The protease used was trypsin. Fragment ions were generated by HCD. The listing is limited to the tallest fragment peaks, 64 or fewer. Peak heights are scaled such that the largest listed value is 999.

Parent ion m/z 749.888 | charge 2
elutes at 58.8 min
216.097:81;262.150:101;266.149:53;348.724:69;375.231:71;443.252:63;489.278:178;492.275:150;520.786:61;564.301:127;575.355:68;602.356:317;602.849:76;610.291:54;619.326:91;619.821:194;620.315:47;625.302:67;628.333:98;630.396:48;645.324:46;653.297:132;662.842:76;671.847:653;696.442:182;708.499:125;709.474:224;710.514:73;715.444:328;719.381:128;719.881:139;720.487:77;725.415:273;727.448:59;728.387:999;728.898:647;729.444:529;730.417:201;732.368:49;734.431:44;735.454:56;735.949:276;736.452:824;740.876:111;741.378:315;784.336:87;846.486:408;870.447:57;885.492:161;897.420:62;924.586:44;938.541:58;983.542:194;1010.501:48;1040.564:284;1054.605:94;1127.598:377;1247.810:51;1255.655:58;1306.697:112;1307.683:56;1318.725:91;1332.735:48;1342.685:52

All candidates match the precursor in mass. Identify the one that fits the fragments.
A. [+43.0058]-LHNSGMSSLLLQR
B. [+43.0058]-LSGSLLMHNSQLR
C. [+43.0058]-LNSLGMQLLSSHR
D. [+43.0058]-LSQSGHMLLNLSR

Choose D, [+43.0058]-LSQSGHMLLNLSR.

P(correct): 0.90
Marked peaks:
671.85	y12(2+)
846.49	y7
1127.60	y10
715.44	y6
602.36	y5
741.38	precursor-NH3(2+)
1040.56	y9
619.82	y11-NH3(2+)
983.54	y8
489.28	y4
492.28	y8(2+)
653.30	b6
564.30	y10(2+)
262.15	y2
628.33	y11(2+)
619.33	b11(2+)
784.34	b7
216.10	int SQ
662.84	b12(2+)
375.23	y3
625.30	a6
897.42	b8
520.79	y9(2+)
1255.66	y11
1342.69	y12
1010.50	b9